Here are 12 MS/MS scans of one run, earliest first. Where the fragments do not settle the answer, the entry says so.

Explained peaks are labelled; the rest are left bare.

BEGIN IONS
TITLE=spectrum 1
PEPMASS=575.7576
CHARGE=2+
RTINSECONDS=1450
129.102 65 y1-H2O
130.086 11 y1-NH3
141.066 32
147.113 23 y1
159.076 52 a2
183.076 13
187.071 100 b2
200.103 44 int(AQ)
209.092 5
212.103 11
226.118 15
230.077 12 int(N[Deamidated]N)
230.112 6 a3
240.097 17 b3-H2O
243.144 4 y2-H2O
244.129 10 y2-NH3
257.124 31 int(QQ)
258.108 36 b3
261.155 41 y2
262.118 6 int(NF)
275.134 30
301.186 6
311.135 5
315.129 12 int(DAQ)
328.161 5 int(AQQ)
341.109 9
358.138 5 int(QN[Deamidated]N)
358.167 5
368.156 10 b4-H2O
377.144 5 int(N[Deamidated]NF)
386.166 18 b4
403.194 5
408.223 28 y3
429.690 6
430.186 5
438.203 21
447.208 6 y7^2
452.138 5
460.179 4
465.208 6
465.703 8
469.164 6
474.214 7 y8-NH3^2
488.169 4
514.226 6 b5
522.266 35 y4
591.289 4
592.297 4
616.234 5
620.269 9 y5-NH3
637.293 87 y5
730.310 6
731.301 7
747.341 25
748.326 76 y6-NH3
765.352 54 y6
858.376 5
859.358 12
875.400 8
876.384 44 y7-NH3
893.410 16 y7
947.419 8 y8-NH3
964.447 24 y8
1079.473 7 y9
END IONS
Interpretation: ADAQQN[Deamidated]NFNK (confidence 0.95)

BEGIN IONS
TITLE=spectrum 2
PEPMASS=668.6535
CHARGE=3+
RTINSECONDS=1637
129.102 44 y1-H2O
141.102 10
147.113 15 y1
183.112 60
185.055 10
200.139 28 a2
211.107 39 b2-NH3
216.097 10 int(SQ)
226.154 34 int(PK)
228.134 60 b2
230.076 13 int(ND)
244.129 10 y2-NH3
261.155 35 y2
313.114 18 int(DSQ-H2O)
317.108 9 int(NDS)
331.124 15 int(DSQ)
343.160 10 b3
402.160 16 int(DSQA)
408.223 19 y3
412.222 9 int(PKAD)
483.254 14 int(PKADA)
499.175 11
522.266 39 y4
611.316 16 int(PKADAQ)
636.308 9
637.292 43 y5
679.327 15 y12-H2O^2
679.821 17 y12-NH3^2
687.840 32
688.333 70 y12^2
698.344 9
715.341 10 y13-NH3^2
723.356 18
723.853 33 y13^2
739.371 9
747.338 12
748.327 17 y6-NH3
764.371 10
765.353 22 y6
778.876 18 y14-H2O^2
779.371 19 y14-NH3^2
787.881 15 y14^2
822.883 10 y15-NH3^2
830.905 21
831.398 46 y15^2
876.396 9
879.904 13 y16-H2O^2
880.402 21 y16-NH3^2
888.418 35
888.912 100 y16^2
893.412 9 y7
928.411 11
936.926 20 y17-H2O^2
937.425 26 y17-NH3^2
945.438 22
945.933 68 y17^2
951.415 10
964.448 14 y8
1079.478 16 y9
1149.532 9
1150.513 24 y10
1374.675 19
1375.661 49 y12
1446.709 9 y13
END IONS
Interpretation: LNDSQAPKADAQQN[Deamidated]NFNK (confidence 0.90)

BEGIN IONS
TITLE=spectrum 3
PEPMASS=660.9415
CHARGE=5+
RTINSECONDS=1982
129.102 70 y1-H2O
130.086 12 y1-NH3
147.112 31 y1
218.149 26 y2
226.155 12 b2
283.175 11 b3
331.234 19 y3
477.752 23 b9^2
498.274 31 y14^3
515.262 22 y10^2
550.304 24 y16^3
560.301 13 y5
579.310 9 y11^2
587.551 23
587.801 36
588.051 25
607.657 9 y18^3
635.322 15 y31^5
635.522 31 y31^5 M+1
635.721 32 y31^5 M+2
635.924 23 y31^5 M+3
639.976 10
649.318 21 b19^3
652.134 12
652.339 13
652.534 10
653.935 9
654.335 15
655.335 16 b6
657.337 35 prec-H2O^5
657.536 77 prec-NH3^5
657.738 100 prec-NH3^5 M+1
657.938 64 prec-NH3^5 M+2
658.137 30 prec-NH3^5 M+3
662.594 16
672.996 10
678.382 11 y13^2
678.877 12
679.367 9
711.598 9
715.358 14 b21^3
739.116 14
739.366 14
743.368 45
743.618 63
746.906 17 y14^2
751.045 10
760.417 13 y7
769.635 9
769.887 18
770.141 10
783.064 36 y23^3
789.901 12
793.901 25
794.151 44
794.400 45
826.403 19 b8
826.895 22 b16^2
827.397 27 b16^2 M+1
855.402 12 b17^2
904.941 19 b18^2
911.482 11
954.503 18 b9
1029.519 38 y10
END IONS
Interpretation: KPGKEDGNKPGKEDGN[Deamidated]GVHVVKPGDTVNDIAK (confidence 0.80)

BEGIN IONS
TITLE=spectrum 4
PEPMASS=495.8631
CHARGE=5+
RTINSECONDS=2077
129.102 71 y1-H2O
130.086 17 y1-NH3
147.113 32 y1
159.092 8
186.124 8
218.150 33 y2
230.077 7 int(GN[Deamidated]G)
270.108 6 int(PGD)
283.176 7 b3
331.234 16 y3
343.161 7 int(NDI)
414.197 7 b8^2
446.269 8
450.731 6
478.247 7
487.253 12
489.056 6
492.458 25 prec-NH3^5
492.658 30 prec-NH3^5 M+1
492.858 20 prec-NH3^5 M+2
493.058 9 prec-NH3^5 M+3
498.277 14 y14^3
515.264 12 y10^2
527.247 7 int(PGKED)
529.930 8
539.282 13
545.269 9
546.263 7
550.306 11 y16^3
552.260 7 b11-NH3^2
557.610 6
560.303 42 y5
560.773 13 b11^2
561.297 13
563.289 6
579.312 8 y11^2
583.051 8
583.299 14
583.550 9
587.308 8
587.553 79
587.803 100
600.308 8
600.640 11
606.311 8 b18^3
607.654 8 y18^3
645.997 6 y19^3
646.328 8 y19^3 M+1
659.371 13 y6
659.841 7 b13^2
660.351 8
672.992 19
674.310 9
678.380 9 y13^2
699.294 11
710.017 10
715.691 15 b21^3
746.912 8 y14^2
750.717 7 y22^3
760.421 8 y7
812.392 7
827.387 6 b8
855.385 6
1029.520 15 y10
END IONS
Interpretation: KPGKEDGN[Deamidated]GVHVVKPGDTVNDIAK (confidence 0.95)

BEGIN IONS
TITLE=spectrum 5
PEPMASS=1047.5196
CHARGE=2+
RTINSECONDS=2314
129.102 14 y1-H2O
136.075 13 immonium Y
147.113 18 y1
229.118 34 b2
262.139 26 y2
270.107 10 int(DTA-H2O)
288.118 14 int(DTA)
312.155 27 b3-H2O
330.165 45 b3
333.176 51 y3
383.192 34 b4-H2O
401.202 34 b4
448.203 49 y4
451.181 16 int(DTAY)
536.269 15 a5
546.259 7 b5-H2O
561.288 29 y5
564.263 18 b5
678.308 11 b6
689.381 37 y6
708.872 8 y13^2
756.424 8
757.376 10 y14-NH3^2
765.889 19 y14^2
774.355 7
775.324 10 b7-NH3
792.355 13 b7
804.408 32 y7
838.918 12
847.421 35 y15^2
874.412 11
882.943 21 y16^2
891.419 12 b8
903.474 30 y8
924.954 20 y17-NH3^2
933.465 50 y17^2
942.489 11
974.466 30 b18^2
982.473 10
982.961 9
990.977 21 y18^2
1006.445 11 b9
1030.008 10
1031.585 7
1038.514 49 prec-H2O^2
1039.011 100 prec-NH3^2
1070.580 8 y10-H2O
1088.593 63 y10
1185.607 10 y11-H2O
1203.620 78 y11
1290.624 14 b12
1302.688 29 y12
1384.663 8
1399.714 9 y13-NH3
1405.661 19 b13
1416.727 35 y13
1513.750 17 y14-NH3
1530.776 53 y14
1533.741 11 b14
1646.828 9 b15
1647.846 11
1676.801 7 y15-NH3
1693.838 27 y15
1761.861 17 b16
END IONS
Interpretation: IDTAYNNVN[Deamidated]GKVDKLDADK (confidence 0.99)

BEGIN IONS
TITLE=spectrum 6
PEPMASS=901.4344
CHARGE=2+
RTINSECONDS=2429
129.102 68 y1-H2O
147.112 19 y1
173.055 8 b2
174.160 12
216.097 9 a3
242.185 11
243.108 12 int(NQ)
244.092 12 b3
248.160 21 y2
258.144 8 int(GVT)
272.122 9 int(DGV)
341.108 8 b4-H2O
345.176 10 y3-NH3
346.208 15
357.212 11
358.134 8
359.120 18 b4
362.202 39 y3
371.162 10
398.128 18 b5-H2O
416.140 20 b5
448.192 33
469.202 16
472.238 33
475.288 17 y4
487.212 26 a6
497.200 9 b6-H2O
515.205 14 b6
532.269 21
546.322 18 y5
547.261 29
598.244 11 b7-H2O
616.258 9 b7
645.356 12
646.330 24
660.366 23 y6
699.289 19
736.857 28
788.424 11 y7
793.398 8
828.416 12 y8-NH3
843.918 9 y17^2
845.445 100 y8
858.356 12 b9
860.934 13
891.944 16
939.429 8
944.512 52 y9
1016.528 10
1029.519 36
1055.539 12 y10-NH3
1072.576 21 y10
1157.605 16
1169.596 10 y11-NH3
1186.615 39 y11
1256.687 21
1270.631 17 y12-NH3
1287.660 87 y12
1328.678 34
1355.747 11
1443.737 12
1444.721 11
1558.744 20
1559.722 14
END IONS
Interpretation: N[Deamidated]GADGVTNQVGQNALNTK (confidence 0.99)

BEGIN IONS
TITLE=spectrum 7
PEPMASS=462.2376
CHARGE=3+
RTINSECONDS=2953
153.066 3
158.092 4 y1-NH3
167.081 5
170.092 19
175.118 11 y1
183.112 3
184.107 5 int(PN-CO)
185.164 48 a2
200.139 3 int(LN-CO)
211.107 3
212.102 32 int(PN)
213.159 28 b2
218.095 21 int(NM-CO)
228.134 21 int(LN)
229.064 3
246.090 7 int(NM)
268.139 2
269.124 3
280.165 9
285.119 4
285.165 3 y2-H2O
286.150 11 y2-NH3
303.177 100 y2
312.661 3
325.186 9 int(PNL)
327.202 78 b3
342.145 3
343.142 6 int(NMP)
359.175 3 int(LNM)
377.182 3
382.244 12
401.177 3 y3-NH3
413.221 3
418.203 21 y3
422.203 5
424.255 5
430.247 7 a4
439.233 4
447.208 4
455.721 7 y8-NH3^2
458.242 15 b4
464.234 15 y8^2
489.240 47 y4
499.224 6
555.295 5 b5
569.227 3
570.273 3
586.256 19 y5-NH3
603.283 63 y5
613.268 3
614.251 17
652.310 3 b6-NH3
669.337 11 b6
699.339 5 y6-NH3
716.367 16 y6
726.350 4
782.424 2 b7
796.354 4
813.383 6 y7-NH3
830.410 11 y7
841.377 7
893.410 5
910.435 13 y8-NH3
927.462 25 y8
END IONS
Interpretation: VLNMPNLNADQR (confidence 0.99)

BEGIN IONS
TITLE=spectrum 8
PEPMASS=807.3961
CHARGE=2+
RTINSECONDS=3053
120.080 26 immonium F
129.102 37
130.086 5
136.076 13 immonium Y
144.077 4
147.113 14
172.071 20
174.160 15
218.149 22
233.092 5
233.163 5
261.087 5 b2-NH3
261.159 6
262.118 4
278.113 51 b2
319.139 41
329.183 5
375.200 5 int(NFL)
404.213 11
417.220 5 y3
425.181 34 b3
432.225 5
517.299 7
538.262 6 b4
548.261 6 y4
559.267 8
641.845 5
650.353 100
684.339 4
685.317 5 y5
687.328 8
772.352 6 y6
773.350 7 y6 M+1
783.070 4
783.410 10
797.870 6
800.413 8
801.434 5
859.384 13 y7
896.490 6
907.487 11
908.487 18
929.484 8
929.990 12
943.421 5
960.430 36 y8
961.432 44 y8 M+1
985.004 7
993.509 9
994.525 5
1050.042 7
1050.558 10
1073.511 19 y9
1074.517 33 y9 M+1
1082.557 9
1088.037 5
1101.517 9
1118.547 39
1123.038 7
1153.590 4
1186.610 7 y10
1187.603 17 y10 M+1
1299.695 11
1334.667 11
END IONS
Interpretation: YNFLITSSHMQNR picked at isotope +3 (confidence 0.99)

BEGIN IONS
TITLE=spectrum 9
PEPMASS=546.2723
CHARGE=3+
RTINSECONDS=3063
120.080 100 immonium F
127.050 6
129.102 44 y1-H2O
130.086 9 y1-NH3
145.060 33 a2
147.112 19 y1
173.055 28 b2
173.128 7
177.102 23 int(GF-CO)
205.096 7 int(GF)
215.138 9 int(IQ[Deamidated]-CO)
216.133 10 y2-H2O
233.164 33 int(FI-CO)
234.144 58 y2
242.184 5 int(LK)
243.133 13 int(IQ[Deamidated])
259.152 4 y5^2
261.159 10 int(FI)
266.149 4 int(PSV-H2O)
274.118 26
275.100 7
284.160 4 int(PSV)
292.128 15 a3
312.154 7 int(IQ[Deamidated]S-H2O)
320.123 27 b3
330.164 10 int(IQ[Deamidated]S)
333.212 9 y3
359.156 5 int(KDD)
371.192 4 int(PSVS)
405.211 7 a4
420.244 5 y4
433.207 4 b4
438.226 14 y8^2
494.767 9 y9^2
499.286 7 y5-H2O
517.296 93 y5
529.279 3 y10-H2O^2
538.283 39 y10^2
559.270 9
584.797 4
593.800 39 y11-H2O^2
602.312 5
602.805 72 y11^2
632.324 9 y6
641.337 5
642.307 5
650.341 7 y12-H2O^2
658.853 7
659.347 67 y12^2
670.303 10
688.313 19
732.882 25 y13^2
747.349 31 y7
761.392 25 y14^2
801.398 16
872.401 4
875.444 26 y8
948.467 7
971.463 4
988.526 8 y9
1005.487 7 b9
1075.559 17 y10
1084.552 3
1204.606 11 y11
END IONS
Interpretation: N[Deamidated]GFIQ[Deamidated]SLKDDPSVSK (confidence 0.99)

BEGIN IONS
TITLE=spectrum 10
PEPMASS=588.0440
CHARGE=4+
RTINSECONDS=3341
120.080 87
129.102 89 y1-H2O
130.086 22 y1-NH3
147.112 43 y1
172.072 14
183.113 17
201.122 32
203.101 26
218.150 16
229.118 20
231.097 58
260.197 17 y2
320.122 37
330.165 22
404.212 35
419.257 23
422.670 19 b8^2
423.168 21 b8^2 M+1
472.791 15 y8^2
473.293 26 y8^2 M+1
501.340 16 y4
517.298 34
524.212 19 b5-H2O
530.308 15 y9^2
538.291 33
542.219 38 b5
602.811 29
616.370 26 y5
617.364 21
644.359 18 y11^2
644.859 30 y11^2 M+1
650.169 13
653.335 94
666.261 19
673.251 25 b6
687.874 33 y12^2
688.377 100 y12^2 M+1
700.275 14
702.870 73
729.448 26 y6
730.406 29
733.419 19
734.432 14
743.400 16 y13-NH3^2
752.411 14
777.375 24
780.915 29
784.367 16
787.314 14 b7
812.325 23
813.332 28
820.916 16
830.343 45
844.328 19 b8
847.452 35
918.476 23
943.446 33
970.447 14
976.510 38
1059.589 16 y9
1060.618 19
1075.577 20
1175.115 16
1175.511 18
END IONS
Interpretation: SSHTEMNGQSDIDSKLDQLLK picked at isotope +3 (confidence 0.85)

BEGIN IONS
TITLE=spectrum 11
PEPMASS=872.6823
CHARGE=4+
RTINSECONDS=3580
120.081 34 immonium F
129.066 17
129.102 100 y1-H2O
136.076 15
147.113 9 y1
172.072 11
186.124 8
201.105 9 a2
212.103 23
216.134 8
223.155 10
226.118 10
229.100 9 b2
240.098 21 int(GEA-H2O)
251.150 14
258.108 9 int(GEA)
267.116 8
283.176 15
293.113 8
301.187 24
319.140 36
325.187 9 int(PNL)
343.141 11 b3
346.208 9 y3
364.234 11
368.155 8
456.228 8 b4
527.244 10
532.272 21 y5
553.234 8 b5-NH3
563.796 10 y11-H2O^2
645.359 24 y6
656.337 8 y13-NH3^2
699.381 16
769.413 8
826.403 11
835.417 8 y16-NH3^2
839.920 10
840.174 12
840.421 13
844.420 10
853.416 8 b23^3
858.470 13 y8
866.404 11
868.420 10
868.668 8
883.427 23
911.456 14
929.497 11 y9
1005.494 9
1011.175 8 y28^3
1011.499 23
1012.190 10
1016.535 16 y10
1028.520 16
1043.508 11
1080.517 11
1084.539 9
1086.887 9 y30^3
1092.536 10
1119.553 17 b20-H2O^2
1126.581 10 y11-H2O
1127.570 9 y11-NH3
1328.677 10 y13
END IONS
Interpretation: MPNLNADQRN[Deamidated]GFIQSLKDDPSQSANVLGEAQK picked at isotope +1 (confidence 0.50); alternatively MPNLNADQRNGFIQSLKDDPSQSANVLGEAQK picked at isotope +2 (confidence 0.25); alternatively MPNLN[Deamidated]ADQRNGFIQSLKDDPSQSANVLGEAQK picked at isotope +1 (confidence 0.05)
Either deamidation, or the instrument picked a heavier isotope.

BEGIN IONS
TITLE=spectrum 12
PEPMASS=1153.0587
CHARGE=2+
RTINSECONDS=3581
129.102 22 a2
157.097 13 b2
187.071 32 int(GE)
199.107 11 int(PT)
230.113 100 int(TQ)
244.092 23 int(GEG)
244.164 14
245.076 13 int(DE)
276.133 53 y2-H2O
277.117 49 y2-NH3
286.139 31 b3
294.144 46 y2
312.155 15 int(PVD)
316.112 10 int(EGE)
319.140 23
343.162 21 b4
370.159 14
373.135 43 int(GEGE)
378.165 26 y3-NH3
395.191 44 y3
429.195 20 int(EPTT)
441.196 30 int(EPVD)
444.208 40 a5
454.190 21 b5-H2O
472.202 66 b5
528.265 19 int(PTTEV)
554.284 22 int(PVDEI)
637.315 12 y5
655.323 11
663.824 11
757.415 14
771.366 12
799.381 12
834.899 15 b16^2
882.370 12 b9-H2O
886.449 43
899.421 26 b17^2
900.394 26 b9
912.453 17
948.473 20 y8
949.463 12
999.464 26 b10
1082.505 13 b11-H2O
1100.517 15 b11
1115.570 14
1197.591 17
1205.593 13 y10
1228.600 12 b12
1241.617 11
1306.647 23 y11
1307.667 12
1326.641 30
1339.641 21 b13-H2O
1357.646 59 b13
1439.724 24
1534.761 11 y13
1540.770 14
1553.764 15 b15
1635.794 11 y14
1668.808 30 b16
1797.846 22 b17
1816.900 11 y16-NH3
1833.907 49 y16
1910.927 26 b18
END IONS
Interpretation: VGEGEPTTEVTKEPVDEITQF (confidence 0.99)

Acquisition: The proteins underwent trypsin digestion. The data were collected using HCD fragmentation.